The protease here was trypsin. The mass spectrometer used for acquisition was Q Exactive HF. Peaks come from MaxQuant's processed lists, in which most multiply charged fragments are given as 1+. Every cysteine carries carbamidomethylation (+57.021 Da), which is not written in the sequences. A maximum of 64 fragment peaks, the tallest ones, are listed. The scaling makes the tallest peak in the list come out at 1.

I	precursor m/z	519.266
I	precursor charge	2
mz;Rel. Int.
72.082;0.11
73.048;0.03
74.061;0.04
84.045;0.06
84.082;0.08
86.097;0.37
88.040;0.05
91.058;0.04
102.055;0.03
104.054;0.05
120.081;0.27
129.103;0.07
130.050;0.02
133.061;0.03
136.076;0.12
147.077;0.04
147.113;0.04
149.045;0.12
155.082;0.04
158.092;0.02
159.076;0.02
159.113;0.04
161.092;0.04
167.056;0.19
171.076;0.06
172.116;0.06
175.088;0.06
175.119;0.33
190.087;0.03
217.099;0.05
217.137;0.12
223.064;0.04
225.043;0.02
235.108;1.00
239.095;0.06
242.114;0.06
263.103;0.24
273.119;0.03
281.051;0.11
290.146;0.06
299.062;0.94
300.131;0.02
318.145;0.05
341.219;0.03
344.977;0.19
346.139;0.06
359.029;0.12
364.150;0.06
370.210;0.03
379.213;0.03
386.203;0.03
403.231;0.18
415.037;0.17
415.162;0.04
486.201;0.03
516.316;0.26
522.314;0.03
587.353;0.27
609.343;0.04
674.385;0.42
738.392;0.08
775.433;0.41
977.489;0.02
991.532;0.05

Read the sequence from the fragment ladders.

A precursor at m/z 519.266 with charge 2+ means a neutral mass of 1036.517 Da.

y-ion ladder, read starting at the C-terminus, from H2O plus a proton (19.018):
y1 175.119: +156.101 = R
y2 290.146: +115.027 = D
y3 403.231: +113.085 = L/I
y4 516.316: +113.085 = L/I
y5 587.353: +71.037 = A
y6 674.385: +87.032 = S
y7 775.433: +101.048 = T
Beyond the last y ion, up to the whole peptide (MH+): 262.09 = possibly D + F, or M + M (order not shown)

b series from the N-terminal end, starting value H+ (1.007):
b2 263.103: +262.096 = possibly D + F, or M + M (order not shown)
b3 364.150: +101.047 = T

That gives <262.096>TSALLDR; these steps do not settle the rest. Each L may be isoleucine.

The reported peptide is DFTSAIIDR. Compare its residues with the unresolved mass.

262.096 = DF (calculated 262.095)
Peptide mass: 1036.519 Da (calculated).

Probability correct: 99%
Explained peaks:
y1: 175.119
y2: 290.146
y3: 403.231
y4: 516.316
y5: 587.353
y6: 674.385
y7: 775.433
b2: 263.103
b3: 364.150
y1-17: 158.092
y2-17: 273.119
y3-17: 386.203
y7-18^2: 379.213
b3-18: 346.139
a1: 88.040
a2: 235.108
int. SA: 159.076
imm. T: 74.061
imm. L/I: 86.097
imm. F: 120.081